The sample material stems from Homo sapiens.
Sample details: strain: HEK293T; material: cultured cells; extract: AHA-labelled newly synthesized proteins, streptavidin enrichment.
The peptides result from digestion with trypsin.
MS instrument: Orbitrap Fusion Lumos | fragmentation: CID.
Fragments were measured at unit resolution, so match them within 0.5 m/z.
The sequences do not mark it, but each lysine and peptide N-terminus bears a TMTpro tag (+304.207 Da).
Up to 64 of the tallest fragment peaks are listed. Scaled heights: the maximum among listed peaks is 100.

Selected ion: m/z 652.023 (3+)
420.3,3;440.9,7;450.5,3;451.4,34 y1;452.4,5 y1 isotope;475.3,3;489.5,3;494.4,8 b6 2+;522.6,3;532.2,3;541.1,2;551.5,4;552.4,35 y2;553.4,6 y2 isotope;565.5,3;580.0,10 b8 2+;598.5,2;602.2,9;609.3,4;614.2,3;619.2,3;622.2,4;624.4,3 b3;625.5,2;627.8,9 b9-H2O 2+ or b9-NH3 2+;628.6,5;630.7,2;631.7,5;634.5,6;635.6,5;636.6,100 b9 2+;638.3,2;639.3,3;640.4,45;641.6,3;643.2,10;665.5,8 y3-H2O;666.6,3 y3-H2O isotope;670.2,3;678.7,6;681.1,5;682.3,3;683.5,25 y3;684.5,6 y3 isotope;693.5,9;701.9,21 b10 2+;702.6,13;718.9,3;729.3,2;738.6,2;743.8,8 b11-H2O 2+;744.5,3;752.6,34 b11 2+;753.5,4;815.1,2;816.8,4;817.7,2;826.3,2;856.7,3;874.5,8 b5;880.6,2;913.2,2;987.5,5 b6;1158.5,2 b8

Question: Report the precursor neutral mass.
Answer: A neutral mass of 1953.047 Da follows from (m/z − 1.00728) × 3.

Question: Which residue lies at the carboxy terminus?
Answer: K, that is, lysine.

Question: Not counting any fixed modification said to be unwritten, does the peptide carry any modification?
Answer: None.

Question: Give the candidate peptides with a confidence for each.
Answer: GDFSYIGNLMTK (0.99)

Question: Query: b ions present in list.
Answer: b3, b5, b6, b8, b9, b10 and b11.

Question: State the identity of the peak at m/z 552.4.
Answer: m/z: 552.4 | Ion: y2 | Description: the last 2 residues (TK), charge 1+

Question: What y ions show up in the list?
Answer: y1, y2 and y3.

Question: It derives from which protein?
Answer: Condensin complex subunit 3 (NCAPG, Q9BPX3), residues 387 to 398.